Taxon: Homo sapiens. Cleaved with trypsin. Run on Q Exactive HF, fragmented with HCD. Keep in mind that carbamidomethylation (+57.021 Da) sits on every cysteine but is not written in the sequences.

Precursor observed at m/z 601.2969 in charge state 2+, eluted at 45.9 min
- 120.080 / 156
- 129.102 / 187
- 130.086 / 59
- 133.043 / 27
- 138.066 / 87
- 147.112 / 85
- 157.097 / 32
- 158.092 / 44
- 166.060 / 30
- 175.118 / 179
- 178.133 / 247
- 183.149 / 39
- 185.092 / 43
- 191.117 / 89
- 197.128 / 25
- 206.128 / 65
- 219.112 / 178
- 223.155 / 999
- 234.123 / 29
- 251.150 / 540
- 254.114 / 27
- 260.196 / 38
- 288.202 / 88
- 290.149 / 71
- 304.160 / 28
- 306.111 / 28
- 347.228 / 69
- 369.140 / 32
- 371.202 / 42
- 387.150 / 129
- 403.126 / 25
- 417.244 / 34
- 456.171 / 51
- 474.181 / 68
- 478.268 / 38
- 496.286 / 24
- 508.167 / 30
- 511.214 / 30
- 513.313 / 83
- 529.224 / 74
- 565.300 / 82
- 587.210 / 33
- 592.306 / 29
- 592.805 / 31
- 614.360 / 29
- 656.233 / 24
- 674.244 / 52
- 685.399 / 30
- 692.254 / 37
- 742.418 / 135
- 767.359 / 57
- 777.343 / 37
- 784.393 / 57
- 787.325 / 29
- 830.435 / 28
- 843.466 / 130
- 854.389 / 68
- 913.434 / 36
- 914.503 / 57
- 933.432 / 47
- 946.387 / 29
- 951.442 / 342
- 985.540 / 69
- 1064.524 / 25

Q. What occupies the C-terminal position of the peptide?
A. Lysine (K)

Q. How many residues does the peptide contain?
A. A total of 11 residues.

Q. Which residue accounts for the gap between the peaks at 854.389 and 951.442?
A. The spacing comes out at 97.053. That corresponds to proline (P), residue mass 97.053.

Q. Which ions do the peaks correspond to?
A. y1 (147.11), y2 (260.20), y3 (347.23), y4 (478.27), y5 (565.30), y7 (767.36), y8 (854.39), y9 (951.44), y10 (1064.52), b2 (251.15), y1-H2O (129.10), y1-NH3 (130.09), y9-H2O (933.43), a2 (223.16), PS-CO internal (157.10), PS internal (185.09), SMS internal (306.11), PSSD internal (387.15), PSSDS internal (474.18)

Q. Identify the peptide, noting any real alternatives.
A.
- HLPSSDSMSLK, secure

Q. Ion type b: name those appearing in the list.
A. b2.

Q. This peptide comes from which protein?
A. Signal recognition particle subunit SRP72 (SRP72, O76094), residues 505 to 515.